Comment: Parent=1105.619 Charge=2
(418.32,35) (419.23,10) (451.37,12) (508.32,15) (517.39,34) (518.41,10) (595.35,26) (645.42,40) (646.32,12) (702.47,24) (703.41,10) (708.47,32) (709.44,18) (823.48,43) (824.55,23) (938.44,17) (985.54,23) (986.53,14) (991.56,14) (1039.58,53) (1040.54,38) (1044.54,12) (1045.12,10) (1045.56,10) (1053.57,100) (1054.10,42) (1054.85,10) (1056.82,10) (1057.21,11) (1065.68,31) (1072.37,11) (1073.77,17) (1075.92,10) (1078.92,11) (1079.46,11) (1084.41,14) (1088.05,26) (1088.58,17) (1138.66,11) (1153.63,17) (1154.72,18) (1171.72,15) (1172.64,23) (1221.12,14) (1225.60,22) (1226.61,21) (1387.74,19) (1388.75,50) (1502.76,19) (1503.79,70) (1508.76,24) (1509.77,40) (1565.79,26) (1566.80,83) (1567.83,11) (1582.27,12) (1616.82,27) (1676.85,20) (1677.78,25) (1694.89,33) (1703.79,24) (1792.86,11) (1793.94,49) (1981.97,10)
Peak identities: y(1) +K(+304.21) = 451.37, y(2) +G = 508.32, y(3) +S = 595.35, y(4) +L = 708.47, y(5) +D = 823.48, y(6) +D = 938.44, y(7) +T = 1039.58, y(8) +V = 1138.66, y(9) +S = 1225.60, y(11) +PW = 1508.76, y(12) +G = 1565.79, y(14) +VQ = 1792.86, b(1) +(+304.21)-L = 418.32, b(2) +V = 517.39, b(3) +Q = 645.42, b(4) +G = 702.47, b(6) +PW = 985.54, b(8) +SV = 1171.72, b(10) +TD = 1387.74, b(11) +D = 1502.76, y(13)-NH3 = 1676.85, b(8)-H2O = 1153.63, b(8)-NH3 = 1154.72, b(1) isotope = 419.23, b(2) isotope = 518.41, b(3) isotope = 646.32, b(4) isotope = 703.41, y(4) isotope = 709.44, y(5) isotope = 824.55, b(6) isotope = 986.53, y(7) isotope = 1040.54, y(9) isotope = 1226.61, y(13)-NH3 isotope = 1677.78
Rank 1: (+304.21)-LVQGPWSVTDDLSGK(+304.21)
How sure: almost certain
Calculated monoisotopic mass: 2209.2240 Da
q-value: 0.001
Source protein: Maltose/maltodextrin ABC transporter, substrate binding periplasmic protein MalE (KY5_2223, A0A291Q685)
Residues: 272-286
Organism: Streptomyces formicae
Termini: one end was not made by the enzyme
Residues the ladder does not order: P5-W6

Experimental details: The sample was prepared from Streptomyces formicae. Sample details: material: whole-cell biomass; medium: SFM agar; time: 5 days growth. The digest was prepared with trypsin. Acquisition details: instrument Orbitrap Eclipse, fragmentation CID. Expect fragment mass errors of up to 0.5 m/z.